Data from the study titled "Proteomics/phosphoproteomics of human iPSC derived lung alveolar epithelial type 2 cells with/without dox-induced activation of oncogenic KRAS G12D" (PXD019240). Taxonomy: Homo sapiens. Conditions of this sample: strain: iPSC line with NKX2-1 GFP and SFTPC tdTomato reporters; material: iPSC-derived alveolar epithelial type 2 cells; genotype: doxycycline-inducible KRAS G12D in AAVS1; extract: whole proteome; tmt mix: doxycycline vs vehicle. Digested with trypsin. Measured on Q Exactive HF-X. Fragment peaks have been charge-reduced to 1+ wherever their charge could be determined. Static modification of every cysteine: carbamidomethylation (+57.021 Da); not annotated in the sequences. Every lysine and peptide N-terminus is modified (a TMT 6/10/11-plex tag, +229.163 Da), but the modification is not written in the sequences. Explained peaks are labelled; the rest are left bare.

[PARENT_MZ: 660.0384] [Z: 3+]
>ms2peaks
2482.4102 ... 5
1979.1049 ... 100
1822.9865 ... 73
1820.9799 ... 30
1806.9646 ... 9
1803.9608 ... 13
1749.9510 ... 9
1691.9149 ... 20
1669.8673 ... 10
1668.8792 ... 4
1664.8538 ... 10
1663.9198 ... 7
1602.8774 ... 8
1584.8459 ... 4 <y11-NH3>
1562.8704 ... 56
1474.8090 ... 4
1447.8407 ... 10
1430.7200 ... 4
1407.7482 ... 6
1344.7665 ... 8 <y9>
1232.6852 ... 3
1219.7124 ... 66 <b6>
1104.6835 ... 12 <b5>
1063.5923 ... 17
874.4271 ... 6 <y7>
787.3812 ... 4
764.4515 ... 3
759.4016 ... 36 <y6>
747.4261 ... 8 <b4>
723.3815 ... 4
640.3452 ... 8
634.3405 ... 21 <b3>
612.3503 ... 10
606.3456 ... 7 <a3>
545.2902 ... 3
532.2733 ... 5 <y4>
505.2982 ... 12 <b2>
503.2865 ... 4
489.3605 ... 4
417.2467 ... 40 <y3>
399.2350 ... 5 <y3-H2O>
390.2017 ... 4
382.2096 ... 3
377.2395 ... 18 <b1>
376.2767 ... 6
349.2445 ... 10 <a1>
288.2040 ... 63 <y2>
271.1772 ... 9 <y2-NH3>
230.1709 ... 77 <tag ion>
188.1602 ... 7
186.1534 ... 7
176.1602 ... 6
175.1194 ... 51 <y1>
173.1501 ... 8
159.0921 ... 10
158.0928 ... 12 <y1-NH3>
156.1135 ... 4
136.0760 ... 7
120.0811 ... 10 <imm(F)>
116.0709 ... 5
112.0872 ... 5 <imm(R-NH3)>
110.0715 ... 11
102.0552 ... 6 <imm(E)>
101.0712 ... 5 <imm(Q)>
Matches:
1. FQELKDVQDELR: 0.99
Monoisotopic mass: 1977.0937 Da | Mass error: -0.2 ppm | Matched intensity: 49% | Protein match: Structural maintenance of chromosomes protein 2 (SMC2, O95347) | Residues: 678-689 | Taxon: Homo sapiens | Precursor neutral mass: 1977.093 Da | Order taken from the database: V7-Q8